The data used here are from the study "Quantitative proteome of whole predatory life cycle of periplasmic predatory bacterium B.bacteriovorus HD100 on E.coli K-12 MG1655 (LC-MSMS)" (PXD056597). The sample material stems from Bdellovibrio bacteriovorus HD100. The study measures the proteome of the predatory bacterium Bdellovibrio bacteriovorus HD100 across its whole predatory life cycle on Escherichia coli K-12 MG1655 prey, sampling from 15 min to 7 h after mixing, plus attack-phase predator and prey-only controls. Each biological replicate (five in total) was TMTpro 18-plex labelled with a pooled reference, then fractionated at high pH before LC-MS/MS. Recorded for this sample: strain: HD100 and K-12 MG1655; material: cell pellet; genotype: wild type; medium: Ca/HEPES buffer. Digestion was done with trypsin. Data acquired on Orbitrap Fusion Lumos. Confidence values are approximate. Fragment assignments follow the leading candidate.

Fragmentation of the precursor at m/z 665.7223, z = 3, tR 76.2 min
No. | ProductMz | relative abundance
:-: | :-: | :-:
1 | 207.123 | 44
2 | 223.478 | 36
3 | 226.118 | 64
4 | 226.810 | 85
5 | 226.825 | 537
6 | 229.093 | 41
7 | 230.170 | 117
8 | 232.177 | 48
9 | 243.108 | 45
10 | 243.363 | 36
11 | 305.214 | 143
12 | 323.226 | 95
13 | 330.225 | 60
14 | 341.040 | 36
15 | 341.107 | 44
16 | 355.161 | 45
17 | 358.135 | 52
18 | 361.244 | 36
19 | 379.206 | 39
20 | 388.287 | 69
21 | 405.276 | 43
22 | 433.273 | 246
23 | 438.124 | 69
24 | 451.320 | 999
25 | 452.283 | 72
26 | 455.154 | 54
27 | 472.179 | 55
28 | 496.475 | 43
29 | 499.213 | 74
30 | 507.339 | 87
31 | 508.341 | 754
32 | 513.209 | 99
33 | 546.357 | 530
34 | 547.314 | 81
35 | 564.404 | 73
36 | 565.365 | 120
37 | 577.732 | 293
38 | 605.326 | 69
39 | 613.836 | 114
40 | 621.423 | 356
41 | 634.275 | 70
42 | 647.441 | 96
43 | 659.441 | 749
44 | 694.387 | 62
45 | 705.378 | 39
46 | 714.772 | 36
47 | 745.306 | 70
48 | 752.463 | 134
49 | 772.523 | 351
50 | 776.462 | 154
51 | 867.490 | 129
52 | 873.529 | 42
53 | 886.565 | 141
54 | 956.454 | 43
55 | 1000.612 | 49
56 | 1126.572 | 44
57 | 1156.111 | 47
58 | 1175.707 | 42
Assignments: 451.320 = y1, 508.341 = y2, 621.423 = y3, 752.463 = y4, 867.490 = y5, 433.273 = b1, 546.357 = b2, 659.441 = b3, 772.523 = b4, 886.565 = b5, 1000.612 = b6, 405.276 = a1, 229.093 = NN internal, 243.108 = NQ internal, 358.135 = NQD internal, 472.179 = NNQD internal, 305.214 = whole tag
Rank 1: (tmtpro)-QLLLNNQDMLGK(tmtpro)
Reliability: near certain, 99%
Precursor error: -1.5 ppm | Cleavages seen: 11 of 11 | From protein: Uncharacterized protein (Bd1012, Q6MP53) | Precursor neutral mass: 1994.145 Da